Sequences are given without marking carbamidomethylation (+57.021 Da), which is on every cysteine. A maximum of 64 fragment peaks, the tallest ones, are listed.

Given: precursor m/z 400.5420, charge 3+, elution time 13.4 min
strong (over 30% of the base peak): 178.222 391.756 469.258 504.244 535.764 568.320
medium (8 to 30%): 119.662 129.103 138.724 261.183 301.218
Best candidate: RPSQVQGGGADK
Chance of being right: 0.90
Not ruled out: none
PTMs: none
Elemental formula: C48H82N18O18
Precursor error: -1.1 ppm
Backbone bonds with an ion: 3 of 11
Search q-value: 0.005
Precursor neutral mass: 1198.604 Da
Order not fixed by the main ion series: R1-Q4, G7-K12
Peak identities: 129.103: y1-H2O, 469.258: b4, 504.244: y6, 568.320: b5

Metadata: organism=Drosophila melanogaster. Conditions of this sample: strain: S2 cells; material: nuclear extract; extract: immunoprecipitation eluate. Enzyme used for proteolysis: trypsin. Instrument: Orbitrap Fusion Lumos.